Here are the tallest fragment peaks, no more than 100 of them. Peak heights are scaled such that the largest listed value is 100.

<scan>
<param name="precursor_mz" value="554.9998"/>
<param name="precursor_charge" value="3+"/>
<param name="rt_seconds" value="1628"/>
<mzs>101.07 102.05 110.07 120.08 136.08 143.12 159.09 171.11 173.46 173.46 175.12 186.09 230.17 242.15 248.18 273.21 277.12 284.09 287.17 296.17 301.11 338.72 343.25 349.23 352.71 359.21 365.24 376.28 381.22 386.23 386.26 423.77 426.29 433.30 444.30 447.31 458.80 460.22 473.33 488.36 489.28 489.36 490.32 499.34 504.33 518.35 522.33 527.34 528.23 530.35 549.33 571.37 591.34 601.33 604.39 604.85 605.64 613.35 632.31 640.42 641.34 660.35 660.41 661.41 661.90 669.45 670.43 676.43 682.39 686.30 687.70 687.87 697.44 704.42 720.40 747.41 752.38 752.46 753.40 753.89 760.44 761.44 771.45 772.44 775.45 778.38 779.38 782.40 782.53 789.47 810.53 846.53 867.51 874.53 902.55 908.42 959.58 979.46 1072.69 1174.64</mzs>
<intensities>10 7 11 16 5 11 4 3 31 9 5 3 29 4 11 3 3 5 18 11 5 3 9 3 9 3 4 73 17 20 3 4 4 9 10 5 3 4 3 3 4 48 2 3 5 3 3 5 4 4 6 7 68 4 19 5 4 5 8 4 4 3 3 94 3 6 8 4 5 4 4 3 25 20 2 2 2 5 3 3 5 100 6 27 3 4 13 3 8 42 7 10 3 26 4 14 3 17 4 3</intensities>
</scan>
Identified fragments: [(376.28, "y1+ +K[TMT6plex]"), (489.36, "y2+ +L"), (604.39, "y3+ +D"), (661.41, "y4+ +G"), (789.47, "y5+ +Q"), (902.55, "y6+ +I"), (959.58, "y7+ +G"), (343.25, "b1+ +[TMT6plex]-I"), (444.30, "b2+ +T"), (591.34, "b3+ +M[Oxidation]"), (704.42, "b4+ +L"), (761.44, "b5+ +G"), (874.53, "b6+ +I"), (1174.64, "b9+ +QGD"), (771.45, "y5-H2O+"), (772.44, "y5-NH3+"), (386.23, "y5-H2O++"), (426.29, "b2-H2O+"), (527.34, "b3-CH4SO+"), (640.42, "b4-CH4SO+"), (697.44, "b5-CH4SO+"), (810.53, "b6-CH4SO+"), (676.43, "a4+"), (846.53, "a6+"), (549.33, "p-NH3+++"), (143.12, "int LG-CO"), (171.11, "int LG"), (186.09, "int QG"), (242.15, "int IQ"), (301.11, "int QGD"), (101.07, "imm Q"), (230.17, "intact tag")]
Putative peptide: [TMT6plex]-ITM[Oxidation]LGIQGDLK[TMT6plex] (99%)
Mods: a TMT 6/10/11-plex tag on the N-terminus, oxidation on M3 and a TMT 6/10/11-plex tag on K11 | Molecular formula: C68[13C]8H133N15[15N]2O21S | Theoretical neutral mass: 1661.9792 Da | Share of listed intensity explained: 64% | Backbone bonds with an ion: 10 of 10 | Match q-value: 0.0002

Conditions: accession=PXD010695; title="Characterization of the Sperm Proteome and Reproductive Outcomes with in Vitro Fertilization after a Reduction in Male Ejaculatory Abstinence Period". This one is from Homo sapiens. Sample conditions: material: sperm from semen; clinical group: normal. Protein cleavage by trypsin. MS instrument: Orbitrap Fusion | fragmentation: HCD.